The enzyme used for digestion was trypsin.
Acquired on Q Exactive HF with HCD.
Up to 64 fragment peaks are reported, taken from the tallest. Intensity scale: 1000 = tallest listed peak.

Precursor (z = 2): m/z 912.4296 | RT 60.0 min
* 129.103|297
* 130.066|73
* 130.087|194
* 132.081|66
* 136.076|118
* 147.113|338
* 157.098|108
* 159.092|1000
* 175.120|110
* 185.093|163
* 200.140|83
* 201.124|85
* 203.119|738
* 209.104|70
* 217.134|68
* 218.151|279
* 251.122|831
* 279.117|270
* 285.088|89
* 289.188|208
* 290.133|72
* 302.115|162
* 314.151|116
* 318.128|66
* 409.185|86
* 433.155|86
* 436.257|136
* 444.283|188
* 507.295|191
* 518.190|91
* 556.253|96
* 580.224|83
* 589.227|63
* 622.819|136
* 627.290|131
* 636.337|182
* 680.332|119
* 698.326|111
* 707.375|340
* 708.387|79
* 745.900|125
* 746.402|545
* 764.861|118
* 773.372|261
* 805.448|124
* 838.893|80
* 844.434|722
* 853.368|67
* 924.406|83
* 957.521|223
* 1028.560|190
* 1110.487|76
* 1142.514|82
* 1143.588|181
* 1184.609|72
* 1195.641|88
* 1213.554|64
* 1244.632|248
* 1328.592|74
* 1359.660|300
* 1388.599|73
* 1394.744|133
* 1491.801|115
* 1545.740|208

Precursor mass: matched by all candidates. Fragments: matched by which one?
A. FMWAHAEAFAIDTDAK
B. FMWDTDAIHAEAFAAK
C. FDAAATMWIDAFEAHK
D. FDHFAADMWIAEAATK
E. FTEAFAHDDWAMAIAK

(B)

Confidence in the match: firm, 99%
Ions assigned:
y1 147.113
y2 218.151
y3 289.188
y4 436.257
y5 507.295
y6 636.337
y7 707.375
y8 844.434
y9 957.521
y10 1028.560
y11 1143.588
y12 1244.632
y12++ 622.819
y13 1359.660
y13++ 680.332
y14 1545.740
y14++ 773.372
y15++ 838.893
b2 279.117
b4 580.224
b12 1388.599
y1-H2O 129.103
y1-NH3 130.087
y2-H2O 200.140
y2-NH3 201.124
y14-NH3++ 764.861
a2 251.122
int(HA) 209.104
int(MW-CO) 290.133
int(WD) 302.115
int(MW) 318.128
int(HAEA) 409.185
int(MWD) 433.155
int(WDTD) 518.190
immonium W 159.092